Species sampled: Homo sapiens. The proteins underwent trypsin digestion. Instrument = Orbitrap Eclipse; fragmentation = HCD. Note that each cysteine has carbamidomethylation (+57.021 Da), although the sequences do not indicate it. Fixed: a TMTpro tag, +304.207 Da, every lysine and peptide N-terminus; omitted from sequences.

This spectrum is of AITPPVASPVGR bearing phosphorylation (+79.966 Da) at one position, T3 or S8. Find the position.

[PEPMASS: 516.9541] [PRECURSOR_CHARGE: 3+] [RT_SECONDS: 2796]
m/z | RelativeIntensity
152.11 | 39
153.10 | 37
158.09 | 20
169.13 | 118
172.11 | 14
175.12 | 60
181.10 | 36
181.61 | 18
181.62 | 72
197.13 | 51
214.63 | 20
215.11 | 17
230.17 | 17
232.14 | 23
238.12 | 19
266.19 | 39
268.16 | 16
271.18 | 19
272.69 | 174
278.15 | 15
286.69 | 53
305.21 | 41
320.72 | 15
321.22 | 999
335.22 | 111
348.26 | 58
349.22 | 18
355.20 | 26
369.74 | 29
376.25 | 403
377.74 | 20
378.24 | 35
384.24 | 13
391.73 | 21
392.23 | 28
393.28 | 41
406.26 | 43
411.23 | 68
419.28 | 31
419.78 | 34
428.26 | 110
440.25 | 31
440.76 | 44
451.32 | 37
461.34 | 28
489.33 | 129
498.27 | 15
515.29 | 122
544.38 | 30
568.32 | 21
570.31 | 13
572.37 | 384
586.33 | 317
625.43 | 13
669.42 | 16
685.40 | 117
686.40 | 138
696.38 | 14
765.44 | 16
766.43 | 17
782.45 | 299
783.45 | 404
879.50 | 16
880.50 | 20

Position of the modification: T3. Written out: AIT[Phospho]PPVASPVGR. ion(s): y5+ at 515.29, y6+ at 586.33 and y8+ at 782.45 | fits: T3 | does not fit: S8.

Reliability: 99%
Assignments:
y1-NH3+: 158.09
int PV-CO: 169.13
y1+: 175.12
int PV: 197.13
y4++: 214.63
y2-NH3+: 215.11
y2+: 232.14
int PVA: 268.16
intact tag: 305.21
a1+: 348.26
int PVAS: 355.20
b1+: 376.25
y8++: 391.73
y4-NH3+: 411.23
y4+: 428.26
y9++: 440.25
a2+: 461.34
b2+: 489.33
y5-NH3+: 498.27
y5+: 515.29
y6-H2O+: 568.32
b3-H3PO4+: 572.37
y6+: 586.33
b4-H3PO4+: 669.42
y7+: 685.40
y8+: 782.45
y9+: 879.50